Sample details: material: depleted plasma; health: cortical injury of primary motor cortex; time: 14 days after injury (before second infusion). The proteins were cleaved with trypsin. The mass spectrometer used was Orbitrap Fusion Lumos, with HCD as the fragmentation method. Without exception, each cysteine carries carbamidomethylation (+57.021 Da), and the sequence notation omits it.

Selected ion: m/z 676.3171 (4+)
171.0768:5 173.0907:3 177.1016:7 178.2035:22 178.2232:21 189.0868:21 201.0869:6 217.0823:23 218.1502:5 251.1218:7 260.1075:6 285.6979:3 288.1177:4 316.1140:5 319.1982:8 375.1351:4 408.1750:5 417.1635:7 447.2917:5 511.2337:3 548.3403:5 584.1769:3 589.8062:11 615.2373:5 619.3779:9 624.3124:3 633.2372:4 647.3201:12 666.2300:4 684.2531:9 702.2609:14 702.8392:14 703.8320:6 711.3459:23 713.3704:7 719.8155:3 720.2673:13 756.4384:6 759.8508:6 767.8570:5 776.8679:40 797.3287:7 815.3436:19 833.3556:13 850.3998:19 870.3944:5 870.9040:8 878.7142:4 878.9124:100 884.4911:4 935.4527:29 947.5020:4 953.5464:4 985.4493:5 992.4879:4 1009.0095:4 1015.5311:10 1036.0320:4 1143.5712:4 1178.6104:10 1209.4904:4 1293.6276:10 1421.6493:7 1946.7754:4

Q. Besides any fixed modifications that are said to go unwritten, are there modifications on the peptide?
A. None to report.

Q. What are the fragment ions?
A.
218.1502,y2
319.1982,y3
447.2917,y4
548.3403,y5
619.3779,y6
756.4384,y7
884.4911,y8
1015.5311,y9
1178.6104,y10
589.8062,y10²⁺
1293.6276,y11
647.3201,y11²⁺
711.3459,y12²⁺
776.8679,y13²⁺
850.3998,y14²⁺
878.9124,y15²⁺
935.4527,y16²⁺
217.0823,b2
288.1177,b3
417.1635,b4
633.2372,b6
720.2673,b7
833.3556,b8
702.8392,y12-NH3²⁺
767.8570,y13-H2O²⁺
870.3944,y15-NH3²⁺
702.2609,b7-H2O
815.3436,b8-H2O
985.4493,b10-H2O
189.0868,a2
173.0907,AT internal
201.0869,EA internal
260.1075,MQ internal
316.1140,AED internal
375.1351,MQD internal
870.9040,y15-NH3²⁺ isotope

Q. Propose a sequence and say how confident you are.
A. SEAEDTSLLGFMQDYMQHATKTAK
Probability: 99%
Lower-ranked matches: none